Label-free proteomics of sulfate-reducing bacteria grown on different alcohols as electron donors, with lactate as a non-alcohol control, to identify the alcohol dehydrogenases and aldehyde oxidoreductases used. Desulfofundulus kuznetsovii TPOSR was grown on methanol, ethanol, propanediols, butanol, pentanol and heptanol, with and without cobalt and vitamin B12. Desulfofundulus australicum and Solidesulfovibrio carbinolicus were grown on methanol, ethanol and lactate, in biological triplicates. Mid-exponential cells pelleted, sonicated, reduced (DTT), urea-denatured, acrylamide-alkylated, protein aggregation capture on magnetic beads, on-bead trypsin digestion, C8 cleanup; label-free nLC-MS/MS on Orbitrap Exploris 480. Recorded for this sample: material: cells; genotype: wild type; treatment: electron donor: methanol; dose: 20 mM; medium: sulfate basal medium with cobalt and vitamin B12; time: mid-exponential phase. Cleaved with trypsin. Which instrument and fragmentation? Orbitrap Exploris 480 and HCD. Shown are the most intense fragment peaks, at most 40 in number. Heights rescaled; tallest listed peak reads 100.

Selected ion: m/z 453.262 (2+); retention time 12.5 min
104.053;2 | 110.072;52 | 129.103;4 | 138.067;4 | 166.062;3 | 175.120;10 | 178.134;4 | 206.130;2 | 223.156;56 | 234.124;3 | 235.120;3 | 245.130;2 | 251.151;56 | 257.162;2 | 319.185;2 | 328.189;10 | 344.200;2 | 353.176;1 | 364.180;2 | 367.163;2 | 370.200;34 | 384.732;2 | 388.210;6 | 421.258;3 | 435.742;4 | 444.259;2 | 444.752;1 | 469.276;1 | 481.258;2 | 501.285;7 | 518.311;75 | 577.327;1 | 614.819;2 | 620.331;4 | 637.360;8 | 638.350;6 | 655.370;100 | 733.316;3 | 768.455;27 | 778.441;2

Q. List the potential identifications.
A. HLHPFVR
Certainty: 99%
Could also be: none in contention

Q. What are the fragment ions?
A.
- 175.120: y1
- 421.258: y3
- 518.311: y4
- 655.370: y5
- 328.189: y5++
- 768.455: y6
- 384.732: y6++
- 251.151: b2
- 388.210: b3
- 257.162: y2-NH3
- 501.285: y4-NH3
- 638.350: y5-NH3
- 370.200: b3-H2O
- 223.156: a2
- 444.259: prec-H2O++
- 444.752: prec-NH3++
- 235.120: internal-HP
- 245.130: internal-PF
- 344.200: internal-PFV
- 481.258: internal-HPFV
- 110.072: imm H